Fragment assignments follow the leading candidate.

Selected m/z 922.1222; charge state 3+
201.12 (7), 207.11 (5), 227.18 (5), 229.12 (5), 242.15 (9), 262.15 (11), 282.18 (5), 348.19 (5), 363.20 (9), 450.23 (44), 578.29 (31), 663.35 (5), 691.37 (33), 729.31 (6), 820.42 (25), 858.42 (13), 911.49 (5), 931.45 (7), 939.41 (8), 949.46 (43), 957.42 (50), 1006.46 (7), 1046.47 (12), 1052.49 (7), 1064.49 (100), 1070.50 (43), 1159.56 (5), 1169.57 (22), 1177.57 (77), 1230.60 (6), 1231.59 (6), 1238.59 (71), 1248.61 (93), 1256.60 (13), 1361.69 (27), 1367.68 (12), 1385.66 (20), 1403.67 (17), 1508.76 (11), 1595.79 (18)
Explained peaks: y2 at 262.15 | y3 at 363.20 | y4 at 450.23 | y5 at 578.29 | y6 at 691.37 | y7 at 820.42 | y8 at 949.46 | y9 at 1064.49 | y10 at 1177.57 | y11 at 1248.61 | y12 at 1361.69 | y13 at 1508.76 | y14 at 1595.79 | b2 at 242.15 | b7 at 729.31 | b9 at 957.42 | b10 at 1070.50 | b11 at 1169.57 | b12 at 1256.60 | b13 at 1403.67 | y8-H2O at 931.45 | y9-H2O at 1046.47 | y10-H2O at 1159.56 | y11-H2O at 1230.60 | y11-NH3 at 1231.59 | b9-H2O at 939.41 | b10-H2O at 1052.49 | b12-H2O at 1238.59 | b13-H2O at 1385.66 | internal DL-CO at 201.12 | internal DL at 229.12 | internal SFI at 348.19
First choice: LQGEEGDLDLVSFIALDEELQSTSR
Assignment confidence: confident, 99%
Competing matches: -
Formula: C118H190N30O46
Precursor error: -0.1 ppm
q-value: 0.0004
Source protein: [NU+] prion formation protein 1 (NEW1, Q08972)

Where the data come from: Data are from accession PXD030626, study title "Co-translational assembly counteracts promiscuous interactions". Organism of origin: Saccharomyces cerevisiae. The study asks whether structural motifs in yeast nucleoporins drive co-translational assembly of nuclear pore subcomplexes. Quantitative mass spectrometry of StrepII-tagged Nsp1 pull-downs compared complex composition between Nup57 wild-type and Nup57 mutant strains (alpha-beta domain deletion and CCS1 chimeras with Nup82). Strep-Tactin affinity pull-down eluates reduced (TCEP), alkylated (IAA), S-trap tryptic digestion, OASIS desalting; nano-LC C18 (50 cm) 90 min gradient, data-dependent HCD on Orbitrap Fusion Lumos. Experimental condition: material: affinity pull-down eluate. Proteolytic enzyme: trypsin. Instrument | Orbitrap Fusion Lumos. Where isotope peaks gave a fragment's charge, it was converted to its singly charged m/z.